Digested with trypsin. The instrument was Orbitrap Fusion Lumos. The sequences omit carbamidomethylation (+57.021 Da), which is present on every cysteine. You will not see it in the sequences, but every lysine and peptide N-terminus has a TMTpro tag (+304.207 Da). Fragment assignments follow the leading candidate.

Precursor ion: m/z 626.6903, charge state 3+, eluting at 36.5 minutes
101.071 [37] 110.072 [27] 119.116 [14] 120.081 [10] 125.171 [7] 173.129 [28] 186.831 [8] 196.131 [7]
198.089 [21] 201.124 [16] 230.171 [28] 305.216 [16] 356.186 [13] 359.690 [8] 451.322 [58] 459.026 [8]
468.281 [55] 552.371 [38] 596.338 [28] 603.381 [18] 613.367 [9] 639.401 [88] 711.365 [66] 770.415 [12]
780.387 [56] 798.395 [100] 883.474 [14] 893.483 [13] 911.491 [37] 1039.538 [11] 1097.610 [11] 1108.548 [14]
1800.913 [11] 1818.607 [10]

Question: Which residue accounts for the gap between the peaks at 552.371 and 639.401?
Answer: Observed difference: 87.030. Matching residue: serine (S). Residue mass: 87.032.

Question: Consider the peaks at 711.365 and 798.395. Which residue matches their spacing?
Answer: The distance between the peaks is 87.030, which fits the residue mass of serine (S), 87.032.

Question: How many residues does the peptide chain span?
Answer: 11 residues in total.

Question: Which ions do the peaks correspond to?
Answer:
- 451.322: y1
- 552.371: y2
- 639.401: y3
- 468.281: b1
- 596.338: b2
- 711.365: b3
- 798.395: b4
- 911.491: b5
- 1039.538: b6
- 780.387: b4-H2O
- 893.483: b5-H2O
- 1108.548: b7-H2O
- 173.129: SL-CO internal
- 201.124: SL internal
- 101.071: immonium Q
- 305.216: tag ion

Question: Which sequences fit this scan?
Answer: YQDSLQSISTK
How sure: confident, 99%